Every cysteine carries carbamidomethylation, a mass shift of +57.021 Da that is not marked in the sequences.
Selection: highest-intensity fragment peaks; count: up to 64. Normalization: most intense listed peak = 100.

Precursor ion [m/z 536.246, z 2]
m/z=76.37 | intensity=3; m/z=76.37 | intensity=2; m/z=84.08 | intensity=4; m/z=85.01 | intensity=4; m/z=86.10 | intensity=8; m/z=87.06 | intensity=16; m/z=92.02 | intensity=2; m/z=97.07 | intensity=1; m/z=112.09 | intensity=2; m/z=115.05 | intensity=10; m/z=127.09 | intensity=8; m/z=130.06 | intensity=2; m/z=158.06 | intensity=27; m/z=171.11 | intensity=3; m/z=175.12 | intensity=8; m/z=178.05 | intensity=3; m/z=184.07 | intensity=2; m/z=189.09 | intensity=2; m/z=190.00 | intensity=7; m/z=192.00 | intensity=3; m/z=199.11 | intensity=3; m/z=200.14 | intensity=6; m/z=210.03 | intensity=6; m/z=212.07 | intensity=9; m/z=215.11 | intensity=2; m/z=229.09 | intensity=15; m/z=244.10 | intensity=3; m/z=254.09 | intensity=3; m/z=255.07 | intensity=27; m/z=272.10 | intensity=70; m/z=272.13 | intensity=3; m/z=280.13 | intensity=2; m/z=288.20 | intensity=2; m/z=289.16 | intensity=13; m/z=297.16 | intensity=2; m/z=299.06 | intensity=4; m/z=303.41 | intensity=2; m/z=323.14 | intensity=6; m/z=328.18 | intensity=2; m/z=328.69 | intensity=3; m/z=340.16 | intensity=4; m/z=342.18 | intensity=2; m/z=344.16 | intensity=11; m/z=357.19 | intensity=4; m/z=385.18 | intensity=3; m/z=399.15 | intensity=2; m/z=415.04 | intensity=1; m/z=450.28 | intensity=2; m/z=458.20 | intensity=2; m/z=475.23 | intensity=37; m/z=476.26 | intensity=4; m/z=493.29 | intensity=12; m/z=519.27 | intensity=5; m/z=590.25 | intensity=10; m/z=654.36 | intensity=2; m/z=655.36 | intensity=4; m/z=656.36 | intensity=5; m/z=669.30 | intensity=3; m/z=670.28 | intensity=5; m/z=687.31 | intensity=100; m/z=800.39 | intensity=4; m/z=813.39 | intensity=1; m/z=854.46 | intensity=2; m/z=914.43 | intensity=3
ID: [Carbamyl]-NNLPDGENR (confidence 0.90)
PTMs: carbamylation on the N-terminus; Molecular formula: C41H66N16O18; Explained intensity: 69%; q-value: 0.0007; Protein match: Urea ABC transporter, urea binding protein UrtA (urtA, A0A0S4KYR4); Taxon: Candidatus Nitrospira; Observed mass: 1070.477 Da; Residues the ladder does not order: G6-E7
Fragment assignments: y6 (687.31), b2 (272.10), y4 (475.23), b1 (158.06), b2-NH3 (255.07), imm. N (87.06), y2 (289.16), y6²⁺ (344.16), y5 (590.25), y1 (175.12), imm. L/I (86.10), y6-NH3 (670.28), y7 (800.39), a3 (357.19), b3 (385.18), y6-H2O (669.30), a2 (244.10), b2-H2O (254.09), y2-NH3 (272.13), y8 (914.43), int(PDGE) (399.15), a1 (130.06), y4-NH3 (458.20), imm. R-NH3 (112.09)

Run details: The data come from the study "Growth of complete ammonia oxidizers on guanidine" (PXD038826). Source species: Candidatus Nitrospira inopinata. Cells lysed in urea/thiourea, reduced with DTT, alkylated with iodoacetamide, trypsin digested, desalted on C18 ZipTips; nanoLC-MS on Q Exactive HF, Orbitrap MS 350-1550 m/z at 120,000 resolution. Enzymatic digestion was performed using trypsin. The spectra come from Q Exactive HF, and fragmentation was by HCD.